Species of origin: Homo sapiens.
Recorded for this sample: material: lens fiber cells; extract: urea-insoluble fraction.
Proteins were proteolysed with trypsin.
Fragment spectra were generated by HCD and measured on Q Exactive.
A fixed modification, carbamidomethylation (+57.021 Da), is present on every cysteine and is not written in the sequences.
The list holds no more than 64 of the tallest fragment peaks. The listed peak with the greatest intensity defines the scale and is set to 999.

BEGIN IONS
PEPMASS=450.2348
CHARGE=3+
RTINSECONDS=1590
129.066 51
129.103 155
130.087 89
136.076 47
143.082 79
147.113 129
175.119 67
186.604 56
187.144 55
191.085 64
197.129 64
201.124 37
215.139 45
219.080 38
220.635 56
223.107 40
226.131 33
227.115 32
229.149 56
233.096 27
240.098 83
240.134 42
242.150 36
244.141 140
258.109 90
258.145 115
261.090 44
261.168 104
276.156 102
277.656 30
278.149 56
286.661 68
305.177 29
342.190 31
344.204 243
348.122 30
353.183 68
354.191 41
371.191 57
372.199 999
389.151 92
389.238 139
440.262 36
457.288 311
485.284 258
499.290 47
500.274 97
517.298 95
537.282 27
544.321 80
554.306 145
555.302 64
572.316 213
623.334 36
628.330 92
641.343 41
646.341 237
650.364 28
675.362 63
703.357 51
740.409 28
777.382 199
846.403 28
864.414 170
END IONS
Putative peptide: RSQISMEQLEK
Estimated probability: 99%
Elemental formula: C55H97N17O20S | Calculated mass: 1347.6816 Da | Precursor mass error: +0.7 ppm | Share of listed intensity explained: 83% | Backbone bonds with an ion: 9 of 10 | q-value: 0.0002 | Taxon: Homo sapiens | Neutral mass: 1347.683 Da
Marked peaks: 129.103 is y1-H2O | 130.087 is y1-NH3 | 147.113 is y1 | 186.604 is b3^2 | 191.085 is internal-SM-CO | 201.124 is internal-IS | 219.080 is internal-SM | 226.131 is b2-H2O | 227.115 is b2-NH3 | 233.096 is internal-ME-CO | 240.098 is internal-EQ-H2O | 242.150 is internal-QI | 244.141 is b2 | 258.109 is internal-EQ | 258.145 is y2-H2O | 261.090 is internal-ME | 276.156 is y2 | 277.656 is b5-H2O^2 | 278.149 is b5-NH3^2 | 286.661 is b5^2 | 344.204 is a3 | 348.122 is internal-SME | 353.183 is internal-EQL-H2O | 354.191 is b3-H2O | 371.191 is internal-EQL | 372.199 is b3 | 389.151 is internal-MEQ | 389.238 is y3 | 457.288 is a4 | 485.284 is b4 | 499.290 is y4-H2O | 500.274 is y4-NH3 | 517.298 is y4 | 544.321 is a5 | 554.306 is b5-H2O | 572.316 is b5 | 628.330 is y5-H2O | 646.341 is y5 | 675.362 is a6 | 703.357 is b6 | 777.382 is y6 | 846.403 is y7-H2O | 864.414 is y7